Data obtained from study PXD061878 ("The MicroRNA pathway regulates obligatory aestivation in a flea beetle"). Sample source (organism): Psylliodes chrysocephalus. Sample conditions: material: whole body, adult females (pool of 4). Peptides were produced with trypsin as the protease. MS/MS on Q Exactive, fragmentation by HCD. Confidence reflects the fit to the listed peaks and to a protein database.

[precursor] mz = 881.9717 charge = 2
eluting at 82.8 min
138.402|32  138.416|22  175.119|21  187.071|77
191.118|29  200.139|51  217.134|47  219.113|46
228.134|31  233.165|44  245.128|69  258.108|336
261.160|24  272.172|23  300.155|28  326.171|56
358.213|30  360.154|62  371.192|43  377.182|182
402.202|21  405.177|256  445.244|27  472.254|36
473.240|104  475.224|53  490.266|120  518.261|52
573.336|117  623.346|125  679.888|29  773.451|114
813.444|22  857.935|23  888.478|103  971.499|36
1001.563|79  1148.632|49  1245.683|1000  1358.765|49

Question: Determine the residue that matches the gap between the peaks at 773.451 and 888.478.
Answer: The observed gap, 115.027, agrees with the residue mass of aspartate (D), 115.027.

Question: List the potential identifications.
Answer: GEAFIPFIDSLPSLTR
ID confidence: very strong, 99%

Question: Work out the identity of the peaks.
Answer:
175.119 → y1+
187.071 → b2+
191.118 → internal AF-CO
217.134 → internal PF-CO
219.113 → internal AF
233.165 → internal FI-CO
245.128 → internal PF
258.108 → b3+
261.160 → internal FI
358.213 → internal FIP
377.182 → a4+
405.177 → b4+
473.240 → internal PFID
490.266 → a5+
518.261 → b5+
573.336 → y5+
623.346 → y11++
679.888 → y12++
773.451 → y7+
888.478 → y8+
1001.563 → y9+
1148.632 → y10+
1245.683 → y11+
1358.765 → y12+

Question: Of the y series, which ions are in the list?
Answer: y1, y5, y7, y8, y9, y10, y11 and y12.